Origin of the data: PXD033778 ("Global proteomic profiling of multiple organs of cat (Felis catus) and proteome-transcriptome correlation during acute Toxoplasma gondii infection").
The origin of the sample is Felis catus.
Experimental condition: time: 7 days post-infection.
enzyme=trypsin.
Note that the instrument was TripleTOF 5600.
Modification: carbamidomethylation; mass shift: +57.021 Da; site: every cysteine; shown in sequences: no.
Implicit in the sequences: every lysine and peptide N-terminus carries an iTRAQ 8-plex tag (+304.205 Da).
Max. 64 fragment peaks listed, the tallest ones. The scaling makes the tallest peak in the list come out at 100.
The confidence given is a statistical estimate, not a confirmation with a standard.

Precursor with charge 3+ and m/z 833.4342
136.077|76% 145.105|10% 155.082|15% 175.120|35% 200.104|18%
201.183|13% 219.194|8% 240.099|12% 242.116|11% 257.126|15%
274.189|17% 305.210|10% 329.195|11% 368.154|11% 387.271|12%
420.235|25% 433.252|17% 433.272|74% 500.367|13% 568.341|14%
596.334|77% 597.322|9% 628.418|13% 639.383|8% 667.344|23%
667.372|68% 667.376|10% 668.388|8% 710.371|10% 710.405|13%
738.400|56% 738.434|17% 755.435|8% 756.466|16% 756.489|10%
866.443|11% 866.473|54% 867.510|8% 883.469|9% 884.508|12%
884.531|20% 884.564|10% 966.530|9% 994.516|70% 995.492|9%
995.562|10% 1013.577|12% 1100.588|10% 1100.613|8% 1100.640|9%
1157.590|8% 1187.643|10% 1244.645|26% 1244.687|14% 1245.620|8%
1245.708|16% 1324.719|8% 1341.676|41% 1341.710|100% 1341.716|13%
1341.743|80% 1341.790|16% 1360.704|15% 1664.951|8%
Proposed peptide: QYAAQQYPGSSEQQQLLVR
Estimated confidence: 0.99
Other contenders: nothing close
Elemental formula: C102[13C]7H172N31[15N]O35 | Calculated mass: 2497.2868 Da | Source protein: Acyl-CoA binding domain containing 3 (ACBD3, A0ABI7WT68) | Taxon: Felis catus
Fragment assignments: imm(Y) (136.077), internal-PG (155.082), y1+ (175.120), internal-AQ (200.104), internal-PGS (242.116), internal-QQ (257.126), y2+ (274.189), y3+ (387.271), b1+ (433.272), a2+ (568.341), b2+ (596.334), y5+ (628.418), a3+ (639.383), b3+ (667.372), b4+ (738.400), y6+ (756.466), b5+ (866.473), y7-NH3+ (867.510), y7+ (884.531), a6+ (966.530), b6+ (994.516), y8-H2O+ (995.562), y8+ (1013.577), y9+ (1100.613), b7+ (1157.590), y10+ (1187.643), y11+ (1244.645), y12+ (1341.710)